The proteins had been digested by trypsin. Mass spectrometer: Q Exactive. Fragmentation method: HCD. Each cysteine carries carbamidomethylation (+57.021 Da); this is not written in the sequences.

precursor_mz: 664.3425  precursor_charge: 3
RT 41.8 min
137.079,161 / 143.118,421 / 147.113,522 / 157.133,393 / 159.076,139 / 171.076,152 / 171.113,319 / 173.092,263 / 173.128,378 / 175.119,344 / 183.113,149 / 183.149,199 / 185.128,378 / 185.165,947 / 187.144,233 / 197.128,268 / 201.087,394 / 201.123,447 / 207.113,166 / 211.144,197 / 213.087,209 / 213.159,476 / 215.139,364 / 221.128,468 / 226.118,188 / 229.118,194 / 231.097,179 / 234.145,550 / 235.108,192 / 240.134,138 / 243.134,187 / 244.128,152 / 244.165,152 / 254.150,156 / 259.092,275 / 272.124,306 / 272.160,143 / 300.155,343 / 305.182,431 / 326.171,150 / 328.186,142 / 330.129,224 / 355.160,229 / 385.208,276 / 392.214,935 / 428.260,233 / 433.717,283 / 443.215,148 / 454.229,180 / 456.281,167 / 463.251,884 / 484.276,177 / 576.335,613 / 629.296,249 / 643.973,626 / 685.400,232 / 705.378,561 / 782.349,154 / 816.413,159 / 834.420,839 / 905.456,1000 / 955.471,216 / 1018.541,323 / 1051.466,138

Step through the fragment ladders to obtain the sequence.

With m/z 664.3425 and charge 3+, the precursor has a neutral mass of 1990.006 Da.

Reading from the C-terminal end, the y series starts at water plus a proton (19.018):
y1 147.113: +128.095 = K
y2 234.145: +87.032 = S
y3 305.182: +71.037 = A
y4 392.214: +87.032 = S
y5 463.251: +71.037 = A
y6 576.335: +113.084 = L/I
y7 705.378: +129.043 = E
y8 834.420: +129.042 = E
y9 905.456: +71.036 = A
y10 1018.541: +113.085 = L/I
Delta (MH+ - last y): 972.47 = a stretch of undetermined residues

b series, read from the N-terminus, beginning at a proton (1.007):
b2 213.159: +212.152 = perhaps L/I + V (order unknown)
b3 328.186: +115.027 = D
b4 385.208: +57.022 = G
b5 484.276: +99.068 = V

Given the precursor mass, the b ion at 484.276 and the y ion at 1018.541 break bonds that are 489.20 apart: a stretch of undetermined residues

Combined: <gap 212.152>DGV<gap 489.20>LAEELASASK. These steps give only the mass of each gap. Read L as L or I.

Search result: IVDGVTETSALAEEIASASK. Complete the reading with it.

IV accounts for the 212.152 gap (calc. 212.152).
TETSA accounts for the 489.20 gap (calc. 489.207).
Its calculated mass is 1990.011 Da, and the precursor gives 1990.006.

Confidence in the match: firm, 99%
Annotation: y1 (147.113), internal AL-CO (157.133), internal SA (159.076), internal AE-CO (173.092), internal VT-CO (173.128), internal VT-H2O (183.113), internal AL (185.128), a2 (185.165), internal AE (201.087), internal VT (201.123), internal TE-H2O (213.087), b2 (213.159), internal EI-CO (215.139), internal TE (231.097), y2 (234.145), internal EI (243.134), internal SAL-H2O (254.150), internal EE (259.092), internal VDG (272.124), internal SAL (272.160), y3 (305.182), b3 (328.186), internal AEE (330.129), b4 (385.208), y4 (392.214), internal LAEE (443.215), a5 (456.281), y5 (463.251), b5 (484.276), y6 (576.335), y7 (705.378), y8-H2O (816.413), y8 (834.420), y9 (905.456), b10-H2O (955.471), y10 (1018.541)